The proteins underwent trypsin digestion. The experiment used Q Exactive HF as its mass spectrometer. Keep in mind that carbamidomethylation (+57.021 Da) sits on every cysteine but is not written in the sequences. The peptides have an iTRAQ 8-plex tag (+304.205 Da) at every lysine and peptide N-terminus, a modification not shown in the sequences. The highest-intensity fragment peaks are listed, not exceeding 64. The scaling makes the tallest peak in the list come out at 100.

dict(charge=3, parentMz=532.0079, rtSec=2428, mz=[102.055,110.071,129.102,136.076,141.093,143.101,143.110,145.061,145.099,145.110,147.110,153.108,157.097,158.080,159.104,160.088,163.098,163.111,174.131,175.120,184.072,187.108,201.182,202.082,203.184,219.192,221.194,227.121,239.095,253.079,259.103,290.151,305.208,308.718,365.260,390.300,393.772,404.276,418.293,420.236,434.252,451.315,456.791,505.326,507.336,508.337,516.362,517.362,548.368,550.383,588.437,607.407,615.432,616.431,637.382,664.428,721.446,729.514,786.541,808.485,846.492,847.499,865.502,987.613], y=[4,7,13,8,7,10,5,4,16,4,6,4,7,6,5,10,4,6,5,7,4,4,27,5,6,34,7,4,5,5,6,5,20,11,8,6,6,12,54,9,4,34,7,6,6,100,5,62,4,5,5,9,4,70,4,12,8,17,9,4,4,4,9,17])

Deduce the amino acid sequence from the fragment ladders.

The precursor at m/z 532.0079 with charge 3+ has a neutral mass of 1593.002 Da.

Take water plus a proton (19.018) as the start and read the y series from the C-terminus:
y1 451.315: +432.297 = K(+304.21)
y2 508.337: +57.022 = G
y3 607.407: +99.070 = V
y4 664.428: +57.021 = G
y5 721.446: +57.018 = G
y6 808.485: +87.039 = S
y7 865.502: +57.017 = G
From the last y ion to the intact peptide (MH+): 728.51 = an unread stretch

The b ladder begins at 1.007 (a proton) and is read from the N-terminus:
b1 418.293: +417.286 = L/I with the terminal +304.21
b2 517.362: +99.069 = V
b3 616.431: +99.069 = V
b4 729.514: +113.083 = L/I
b5 786.541: +57.027 = G
b? 987.613: +201.072 = a gap that fits N + S (order open)
Delta mass, final b ion to full peptide (MH+ minus water): 588.39 = a gap that fits K(+304.21) + R (order open)

IVVLGSGGVGK, calculated mass 1593.008 Da, is the peptide that was matched. The steps do not tell L from I, so the letters chosen there are not shown by the ladders.

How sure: secure, 99%
Peak labels:
- y2, 508.34
- b3, 616.43
- b2, 517.36
- b1, 418.29
- y1, 451.32
- cleaved tag, 305.21
- b8, 987.61
- b4, 729.51
- GV-CO internal, 129.10
- y4, 664.43
- y7, 865.50
- b5, 786.54
- y3, 607.41
- y5, 721.45
- GV internal, 157.10
- GSGG internal, 259.10
- a1, 390.30
- GSG internal, 202.08
- a3, 588.44
- y7-H2O, 847.50
- GSG-H2O internal, 184.07
- y6, 808.49
- GS internal, 145.06